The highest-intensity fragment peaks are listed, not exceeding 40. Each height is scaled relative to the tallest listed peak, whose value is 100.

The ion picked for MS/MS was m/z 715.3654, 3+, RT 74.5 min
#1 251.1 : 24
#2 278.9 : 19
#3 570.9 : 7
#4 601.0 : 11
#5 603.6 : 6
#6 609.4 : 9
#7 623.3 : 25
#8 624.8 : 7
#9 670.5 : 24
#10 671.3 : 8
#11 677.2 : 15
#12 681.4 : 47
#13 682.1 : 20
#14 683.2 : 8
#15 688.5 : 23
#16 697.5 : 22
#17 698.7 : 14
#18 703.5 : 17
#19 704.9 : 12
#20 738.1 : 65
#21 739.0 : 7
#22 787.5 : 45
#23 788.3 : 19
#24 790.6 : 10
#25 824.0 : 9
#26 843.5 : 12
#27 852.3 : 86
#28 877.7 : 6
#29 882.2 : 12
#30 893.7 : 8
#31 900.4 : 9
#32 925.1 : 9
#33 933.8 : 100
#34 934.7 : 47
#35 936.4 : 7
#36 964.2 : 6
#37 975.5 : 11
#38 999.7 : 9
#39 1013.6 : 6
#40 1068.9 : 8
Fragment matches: 703.5 [y6]; 790.6 [y7 +S]; 603.6 [y11^2+]; 681.4 [y13^2+ +GV]; 738.1 [y14^2+ +L]; 787.5 [y15^2+ +V]; 852.3 [y16^2+ +E]; 933.8 [y17^2+ +Y]; 677.2 [y18^3+ +Y]; 670.5 [b5]; 999.7 [b18^2+]; 251.1 [a2]; 671.3 [b5 isotope]
First choice: DYYEVLGVEKSASADEIKK
ID confidence: 99%
Monoisotopic mass: 2143.0685 Da
Explained intensity: 56%
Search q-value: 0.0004
Source protein: Chaperone protein DnaJ (dnaJ, A0A4P9CCK5)

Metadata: Species sampled: Eubacterium maltosivorans. The sample: material: cells; time: late exponential phase. Cleaved with trypsin. Measured on LTQ Orbitrap (CID). Fragments were measured at unit resolution, so match them within 0.5 m/z.